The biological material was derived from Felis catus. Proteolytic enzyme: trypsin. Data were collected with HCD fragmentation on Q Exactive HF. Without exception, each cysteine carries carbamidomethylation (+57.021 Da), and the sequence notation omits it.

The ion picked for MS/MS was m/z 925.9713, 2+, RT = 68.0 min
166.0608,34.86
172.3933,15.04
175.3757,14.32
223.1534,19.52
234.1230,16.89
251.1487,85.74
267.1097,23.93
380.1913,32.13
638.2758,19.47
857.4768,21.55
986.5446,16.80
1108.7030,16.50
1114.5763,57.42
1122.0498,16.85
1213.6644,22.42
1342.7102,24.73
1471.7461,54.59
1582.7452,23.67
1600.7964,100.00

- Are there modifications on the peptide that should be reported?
  No, nothing to report.

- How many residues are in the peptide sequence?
  It has 15 residues.

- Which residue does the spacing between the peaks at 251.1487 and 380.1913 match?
  The difference is 129.0426, which corresponds to glutamate (E), residue mass 129.0426.

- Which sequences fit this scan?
  - IHEEEVQELQEQLAR | near certain, 99%

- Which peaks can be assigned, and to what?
  857.4768 y7, 986.5446 y8, 1114.5763 y9, 1213.6644 y10, 1342.7102 y11, 1471.7461 y12, 1600.7964 y13, 251.1487 b2, 380.1913 b3, 638.2758 b5, 1582.7452 y13-H2O, 223.1534 a2, 267.1097 internal HE

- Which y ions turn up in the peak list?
  y7, y8, y9, y10, y11, y12 and y13.

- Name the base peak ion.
  The ion at m/z 1600.7964 is y13, corresponding to the last 13 residues (EEEVQELQEQLAR), charge 1+.

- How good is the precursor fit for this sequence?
  The calculated m/z is 925.9658, so the error is +6.0 ppm.

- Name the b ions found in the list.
  b2, b3 and b5.